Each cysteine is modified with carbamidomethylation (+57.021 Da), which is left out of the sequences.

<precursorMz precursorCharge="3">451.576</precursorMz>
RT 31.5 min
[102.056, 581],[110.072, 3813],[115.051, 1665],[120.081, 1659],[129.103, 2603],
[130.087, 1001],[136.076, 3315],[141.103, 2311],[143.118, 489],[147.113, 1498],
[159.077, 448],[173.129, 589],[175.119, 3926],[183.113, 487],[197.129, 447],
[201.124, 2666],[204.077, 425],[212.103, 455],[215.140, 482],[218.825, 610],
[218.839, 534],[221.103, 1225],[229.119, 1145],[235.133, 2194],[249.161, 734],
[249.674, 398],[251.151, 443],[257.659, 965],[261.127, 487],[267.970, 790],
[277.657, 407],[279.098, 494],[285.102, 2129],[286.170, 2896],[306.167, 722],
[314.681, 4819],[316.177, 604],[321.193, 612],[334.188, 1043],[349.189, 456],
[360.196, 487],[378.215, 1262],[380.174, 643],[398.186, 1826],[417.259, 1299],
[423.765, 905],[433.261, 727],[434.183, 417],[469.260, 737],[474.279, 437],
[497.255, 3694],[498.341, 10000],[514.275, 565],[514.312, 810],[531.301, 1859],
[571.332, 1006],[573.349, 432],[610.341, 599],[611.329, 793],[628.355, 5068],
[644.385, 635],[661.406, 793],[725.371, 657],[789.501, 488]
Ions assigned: y1 (175.119); y2 (417.259); y3 (531.301); y4 (628.355); y4(2+) (314.681); b2 (285.102); b3 (398.186); b4 (497.255); b5 (610.341); b6 (725.371); y3-NH3 (514.275); y4-NH3 (611.329); y4-NH3(2+) (306.167); b2-CH4SO (221.103); b3-CH4SO (334.188); b3-H2O (380.174); a4 (469.260); int M(ox)LV (360.196); imm H (110.072)
Possible peptides:
- HM(ox)LVLDPNK(gg)R	confident, 99%
Molecular formula: C57H97N19O17S; Backbone bonds with an ion: 8 of 9; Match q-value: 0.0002; Source protein: Serine/threonine-protein kinase SIK3 (SIK3, Q9Y2K2); Residues: 296-305; Precursor neutral mass: 1351.706 Da; Order not shown by the fragments: H1-M2

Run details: The sample analysed here came from Homo sapiens. Conditions of this sample: strain: U2OS; material: cells; treatment: MG132 (proteasome inhibitor); dose: 10 µM; time: 4 h; medium: DMEM with 10% fetal bovine serum; extract: diGly (K-ε-GG) antibody enrichment; fraction: pool P1. The digesting enzyme was trypsin. Fragmentation was carried out by HCD, with Q Exactive as the instrument.